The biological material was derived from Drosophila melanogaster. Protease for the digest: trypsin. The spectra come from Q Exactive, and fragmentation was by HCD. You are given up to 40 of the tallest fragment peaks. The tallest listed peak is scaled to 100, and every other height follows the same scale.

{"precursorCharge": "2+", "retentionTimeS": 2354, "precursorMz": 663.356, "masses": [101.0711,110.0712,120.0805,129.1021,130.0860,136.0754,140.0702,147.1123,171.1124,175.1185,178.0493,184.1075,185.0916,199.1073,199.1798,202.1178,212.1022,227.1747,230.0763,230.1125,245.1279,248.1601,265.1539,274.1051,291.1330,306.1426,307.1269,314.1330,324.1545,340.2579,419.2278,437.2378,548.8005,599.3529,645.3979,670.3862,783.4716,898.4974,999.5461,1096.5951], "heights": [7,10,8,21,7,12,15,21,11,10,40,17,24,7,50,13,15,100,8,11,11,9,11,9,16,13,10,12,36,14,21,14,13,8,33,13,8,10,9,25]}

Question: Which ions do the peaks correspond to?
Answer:
a1 101.0711
immonium H 110.0712
y1-H2O 129.1021
y1-NH3 130.0860
y1 147.1123
a2 202.1178
b2-H2O 212.1022
b2 230.1125
y2 248.1601
int(PTD) 314.1330
y10(2+) 548.8005
y5 599.3529
y6 670.3862
y7 783.4716
y8 898.4974
y9 999.5461
y10 1096.5951

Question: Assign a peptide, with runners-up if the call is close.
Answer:
  QTPTDIATHLTK	confident